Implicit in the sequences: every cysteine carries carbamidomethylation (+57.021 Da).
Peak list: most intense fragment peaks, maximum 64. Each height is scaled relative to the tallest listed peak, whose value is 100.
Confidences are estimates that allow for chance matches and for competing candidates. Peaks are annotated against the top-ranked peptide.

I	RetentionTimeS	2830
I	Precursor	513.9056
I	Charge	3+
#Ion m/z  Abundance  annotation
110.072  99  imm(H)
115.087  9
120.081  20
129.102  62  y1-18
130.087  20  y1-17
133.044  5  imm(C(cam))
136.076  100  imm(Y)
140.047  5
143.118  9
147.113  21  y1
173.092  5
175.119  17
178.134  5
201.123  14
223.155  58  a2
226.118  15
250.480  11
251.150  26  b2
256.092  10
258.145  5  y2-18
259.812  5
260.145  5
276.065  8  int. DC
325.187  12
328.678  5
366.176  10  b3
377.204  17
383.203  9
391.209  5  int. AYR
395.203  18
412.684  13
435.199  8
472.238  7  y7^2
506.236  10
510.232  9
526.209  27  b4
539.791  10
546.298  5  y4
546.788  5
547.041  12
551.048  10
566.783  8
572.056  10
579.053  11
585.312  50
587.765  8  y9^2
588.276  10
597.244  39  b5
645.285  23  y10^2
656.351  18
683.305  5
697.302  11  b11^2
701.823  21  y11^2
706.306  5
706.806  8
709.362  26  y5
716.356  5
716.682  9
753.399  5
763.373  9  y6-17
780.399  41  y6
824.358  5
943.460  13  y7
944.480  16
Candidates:
1) HIDCAYAYRNEK (0.99)
Chemical formula: C66H98N20O21S
Calculated monoisotopic mass: 1538.6936 Da
Share of listed intensity explained: 60%
Bonds covered: 9 of 11
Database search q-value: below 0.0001
Neutral mass: 1538.695 Da
Order taken from the database: R9-E11

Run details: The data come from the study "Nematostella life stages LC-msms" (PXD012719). The sample under study is from Nematostella vectensis. Proteins were proteolysed with trypsin. Mass spectrometer Q Exactive, fragmentation HCD.